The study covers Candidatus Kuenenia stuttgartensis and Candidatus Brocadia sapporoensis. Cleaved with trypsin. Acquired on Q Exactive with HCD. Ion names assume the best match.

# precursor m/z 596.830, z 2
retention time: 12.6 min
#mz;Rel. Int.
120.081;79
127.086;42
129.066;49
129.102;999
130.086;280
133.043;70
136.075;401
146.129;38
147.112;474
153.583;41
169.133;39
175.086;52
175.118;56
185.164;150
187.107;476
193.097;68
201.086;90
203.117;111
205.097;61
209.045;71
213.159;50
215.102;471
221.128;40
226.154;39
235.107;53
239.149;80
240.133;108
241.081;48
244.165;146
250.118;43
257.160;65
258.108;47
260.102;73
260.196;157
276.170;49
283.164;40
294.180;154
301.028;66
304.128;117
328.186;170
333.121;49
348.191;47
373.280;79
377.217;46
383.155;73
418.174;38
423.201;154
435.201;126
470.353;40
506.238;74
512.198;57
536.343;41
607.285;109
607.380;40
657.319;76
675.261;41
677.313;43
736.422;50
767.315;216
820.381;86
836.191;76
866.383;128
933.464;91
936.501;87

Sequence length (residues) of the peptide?
10 residues long.

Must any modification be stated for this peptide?
None.

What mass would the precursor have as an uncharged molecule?
1191.645 Da, from (m/z − 1.00728) × 2.

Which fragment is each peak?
[(147.112, "y1"), (260.196, "y2"), (373.280, "y3"), (536.343, "y4"), (607.380, "y5"), (736.422, "y6"), (936.501, "y8"), (257.160, "b2"), (657.319, "b6"), (820.381, "b7"), (933.464, "b8"), (129.102, "y1-18"), (130.086, "y1-17"), (239.149, "b2-18"), (240.133, "b2-17"), (348.191, "internal-AYL"), (136.075, "imm Y")]

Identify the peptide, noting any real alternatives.
KQEAEAYLIK
Reliability: secure, 99%
Alternatives: none

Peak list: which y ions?
y1, y2, y3, y4, y5, y6 and y8.

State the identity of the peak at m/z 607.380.
Peak at m/z 607.380, assigned y5: the last 5 residues (AYLIK), charge 1+.